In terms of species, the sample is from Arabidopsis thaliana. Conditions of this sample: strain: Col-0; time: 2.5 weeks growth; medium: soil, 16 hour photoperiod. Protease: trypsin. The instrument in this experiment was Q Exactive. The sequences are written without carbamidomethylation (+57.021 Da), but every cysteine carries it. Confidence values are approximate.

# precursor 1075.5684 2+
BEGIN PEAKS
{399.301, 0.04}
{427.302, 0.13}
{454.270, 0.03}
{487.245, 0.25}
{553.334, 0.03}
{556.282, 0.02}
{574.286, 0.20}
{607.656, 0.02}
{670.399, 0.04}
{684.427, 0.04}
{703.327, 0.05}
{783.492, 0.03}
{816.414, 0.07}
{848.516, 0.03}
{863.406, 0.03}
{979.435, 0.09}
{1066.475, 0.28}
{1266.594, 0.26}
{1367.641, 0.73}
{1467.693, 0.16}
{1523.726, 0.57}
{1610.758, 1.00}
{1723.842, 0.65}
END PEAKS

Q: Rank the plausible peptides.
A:
#1 TLLVLSGVTSISM[Dioxidation]LESPENK (confidence 90%)

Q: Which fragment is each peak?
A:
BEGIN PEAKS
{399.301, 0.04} ?
{427.302, 0.13} ?
{454.270, 0.03} ?
{487.245, 0.25} y4
{553.334, 0.03} ?
{556.282, 0.02} y5-H2O
{574.286, 0.20} y5
{607.656, 0.02} ?
{670.399, 0.04} ?
{684.427, 0.04} b7
{703.327, 0.05} y6
{783.492, 0.03} b8
{816.414, 0.07} y7
{848.516, 0.03} ?
{863.406, 0.03} ?
{979.435, 0.09} y8
{1066.475, 0.28} y9
{1266.594, 0.26} y11
{1367.641, 0.73} y12
{1467.693, 0.16} ?
{1523.726, 0.57} y14
{1610.758, 1.00} y15
{1723.842, 0.65} y16
END PEAKS